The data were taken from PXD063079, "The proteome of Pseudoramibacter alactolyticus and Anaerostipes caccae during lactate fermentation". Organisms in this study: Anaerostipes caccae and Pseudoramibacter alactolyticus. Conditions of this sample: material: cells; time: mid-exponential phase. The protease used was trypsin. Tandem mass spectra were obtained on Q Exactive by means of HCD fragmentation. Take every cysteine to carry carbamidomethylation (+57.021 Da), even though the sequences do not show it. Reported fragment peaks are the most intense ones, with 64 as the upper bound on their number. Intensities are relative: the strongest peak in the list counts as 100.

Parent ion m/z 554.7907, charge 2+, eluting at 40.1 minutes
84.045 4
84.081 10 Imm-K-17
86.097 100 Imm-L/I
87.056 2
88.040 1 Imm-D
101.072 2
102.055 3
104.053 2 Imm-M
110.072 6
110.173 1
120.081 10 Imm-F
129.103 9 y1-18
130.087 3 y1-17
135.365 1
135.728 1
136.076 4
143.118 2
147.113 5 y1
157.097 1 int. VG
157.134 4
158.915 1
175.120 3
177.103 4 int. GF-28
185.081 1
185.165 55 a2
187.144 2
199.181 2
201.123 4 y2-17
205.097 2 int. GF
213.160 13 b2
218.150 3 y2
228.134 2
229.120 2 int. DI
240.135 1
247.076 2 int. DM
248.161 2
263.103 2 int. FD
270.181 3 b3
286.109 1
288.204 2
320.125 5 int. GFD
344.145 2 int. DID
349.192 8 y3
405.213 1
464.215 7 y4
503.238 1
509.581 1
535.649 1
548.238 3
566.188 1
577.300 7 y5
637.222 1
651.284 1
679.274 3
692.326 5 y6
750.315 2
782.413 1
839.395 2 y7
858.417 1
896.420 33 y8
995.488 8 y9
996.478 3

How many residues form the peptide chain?
10 amino acid residues.

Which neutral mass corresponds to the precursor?
Evaluating 2 × (m/z − 1.00728) gives 1107.567 Da.

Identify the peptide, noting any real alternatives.
  IVGFDIDMAK (near certain)

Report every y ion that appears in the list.
y1, y2, y3, y4, y5, y6, y7, y8 and y9.